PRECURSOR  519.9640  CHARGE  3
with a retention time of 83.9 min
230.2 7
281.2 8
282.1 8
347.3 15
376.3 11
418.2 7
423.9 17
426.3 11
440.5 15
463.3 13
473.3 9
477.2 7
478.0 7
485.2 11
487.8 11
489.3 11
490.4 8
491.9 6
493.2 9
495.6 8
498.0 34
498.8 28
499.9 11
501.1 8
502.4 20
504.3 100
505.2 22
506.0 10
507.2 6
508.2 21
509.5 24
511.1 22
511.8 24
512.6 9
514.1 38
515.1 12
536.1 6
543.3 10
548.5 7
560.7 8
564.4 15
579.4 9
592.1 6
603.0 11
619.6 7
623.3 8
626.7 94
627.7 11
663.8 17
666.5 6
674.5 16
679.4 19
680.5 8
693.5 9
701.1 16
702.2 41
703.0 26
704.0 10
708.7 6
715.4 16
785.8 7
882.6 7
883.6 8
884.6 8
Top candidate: (+229.16)-IVHNWDTSK(+229.16) [strong, 95%]
Molecular formula: C65[13C]8H114N16[15N]2O19
Calculated mass: 1556.8717 Da
Mass error: -1.0 ppm
Share of listed intensity explained: 20%
Cleavages seen: 6 of 8
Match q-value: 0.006
Protein match: Pleckstrin homology domain-containing family M member 3 (PLEKHM3, Q6ZWE6)
Location: 554-562
Protein's organism: Homo sapiens
Precursor neutral mass: 1556.870 Da
Ions assigned:
347.3	b4++
376.3	y1+
440.5	b5++
463.3	y2+
498.0	b6++
514.1	prec-H2O+++
548.5	b7++
564.4	y3+
579.4	b3+
592.1	b8++
679.4	y4+
680.5	y4+ iso1
693.5	b4+

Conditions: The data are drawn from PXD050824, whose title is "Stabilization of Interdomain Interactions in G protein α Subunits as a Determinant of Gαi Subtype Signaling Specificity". Organism: Homo sapiens. The proteins underwent trypsin digestion. MS instrument: Orbitrap Fusion | fragmentation: CID. The fragment scans are low resolution (about ±0.5 m/z).